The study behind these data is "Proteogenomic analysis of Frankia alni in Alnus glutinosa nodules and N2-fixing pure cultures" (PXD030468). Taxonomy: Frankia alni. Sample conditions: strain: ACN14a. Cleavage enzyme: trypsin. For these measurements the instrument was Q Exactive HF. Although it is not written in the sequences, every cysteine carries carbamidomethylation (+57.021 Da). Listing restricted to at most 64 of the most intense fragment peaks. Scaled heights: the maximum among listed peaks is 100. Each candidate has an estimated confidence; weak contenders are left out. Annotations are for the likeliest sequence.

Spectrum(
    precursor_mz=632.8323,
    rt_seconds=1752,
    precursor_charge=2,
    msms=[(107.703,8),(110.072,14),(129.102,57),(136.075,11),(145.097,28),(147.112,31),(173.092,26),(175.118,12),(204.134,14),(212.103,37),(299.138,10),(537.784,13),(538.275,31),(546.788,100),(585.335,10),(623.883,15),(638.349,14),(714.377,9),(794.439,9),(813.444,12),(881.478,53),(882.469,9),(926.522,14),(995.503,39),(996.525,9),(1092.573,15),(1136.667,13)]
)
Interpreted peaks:
147.11	y1 +K
638.35	y5
794.44	y7 +GV
881.48	y8 +S
995.50	y9 +N
1092.57	y10 +P
546.79	y10 2+
173.09	b2 +AT
129.10	y1-H2O
537.78	y10-H2O 2+
538.28	y10-NH3 2+
145.10	a2
212.10	int(PN)
136.08	immonium Y
Peptide candidates:
- ATPNSGVYNLTK 99%
Molecular formula: C55H89N15O19
Monoisotopic mass: 1263.6459 Da
Explained intensity: 76%
Bond coverage: 6 of 11
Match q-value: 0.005
Source protein: Clavaldehyde dehydrogenase (cad, Q0RGK7)
Protein's organism: Frankia alni
Observed mass: 1263.650 Da
Residues whose order the peaks leave open: A1-T2, G6-V7, Y8-T11